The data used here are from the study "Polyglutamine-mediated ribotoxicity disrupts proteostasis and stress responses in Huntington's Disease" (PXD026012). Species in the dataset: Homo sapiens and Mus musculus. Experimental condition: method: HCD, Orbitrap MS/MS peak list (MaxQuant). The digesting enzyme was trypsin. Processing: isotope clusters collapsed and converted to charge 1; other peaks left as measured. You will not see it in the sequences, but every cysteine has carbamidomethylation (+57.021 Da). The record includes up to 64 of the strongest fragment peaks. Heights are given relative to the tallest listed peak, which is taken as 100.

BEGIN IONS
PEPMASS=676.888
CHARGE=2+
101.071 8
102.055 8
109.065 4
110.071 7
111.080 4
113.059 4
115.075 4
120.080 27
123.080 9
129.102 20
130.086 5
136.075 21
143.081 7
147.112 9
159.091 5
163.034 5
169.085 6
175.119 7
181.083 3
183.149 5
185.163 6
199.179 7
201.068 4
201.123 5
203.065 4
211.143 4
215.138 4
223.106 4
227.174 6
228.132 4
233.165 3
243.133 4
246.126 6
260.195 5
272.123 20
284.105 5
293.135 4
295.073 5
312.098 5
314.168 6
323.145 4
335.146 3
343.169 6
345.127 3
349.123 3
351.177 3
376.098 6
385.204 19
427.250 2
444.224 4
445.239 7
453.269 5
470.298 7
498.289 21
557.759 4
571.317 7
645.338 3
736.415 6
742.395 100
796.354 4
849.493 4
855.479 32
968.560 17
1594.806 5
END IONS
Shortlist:
1. AAELLLPAAAAWR: 99%
Intensity explained: 51%
Backbone bonds with an ion: 7 of 12
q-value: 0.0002
Organism: Mus musculus
Measured neutral mass: 1351.761 Da
Annotated peaks: 102.055 [E immonium], 143.081 [b2], 159.091 [W immonium], 175.119 [y1], 183.149 [internal-LP-28], 199.179 [internal-LL-28], 211.143 [internal-LP], 215.138 [internal-EL-28], 227.174 [internal-LL], 243.133 [internal-EL], 272.123 [b3], 314.168 [internal-AEL], 385.204 [b4], 427.250 [internal-AELL], 470.298 [a5], 498.289 [b5], 645.338 [y6], 742.395 [y7], 855.479 [y8], 968.560 [y9]